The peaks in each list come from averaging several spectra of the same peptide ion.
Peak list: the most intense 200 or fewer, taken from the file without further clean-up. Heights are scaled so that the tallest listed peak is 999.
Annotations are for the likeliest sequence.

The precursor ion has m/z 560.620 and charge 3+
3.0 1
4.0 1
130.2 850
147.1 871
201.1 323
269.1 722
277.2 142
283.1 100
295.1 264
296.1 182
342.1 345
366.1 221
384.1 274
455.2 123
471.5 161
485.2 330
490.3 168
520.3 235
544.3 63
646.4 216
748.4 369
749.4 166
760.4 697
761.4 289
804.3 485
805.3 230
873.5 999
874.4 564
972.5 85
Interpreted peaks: 147.1 is y1 +K, 520.3 is y4 +ILF, 748.4 is y6 +LD, 471.5 is y12 3+, 269.1 is b2 +HM, 384.1 is b3 +D, 485.2 is b4 +T, 804.3 is b7 +FGD, 277.2 is y2-NH3, 366.1 is b3-H2O, 749.4 is y6 13C, 805.3 is b7 13C
Sequence: HMDTFGDKLDILFK
Probability correct: 99%
Bond coverage: 7 of 13

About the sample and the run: organism=Zea mays. The peptide ions were fragmented by HCD. Expect fragment mass errors of up to 0.5 m/z.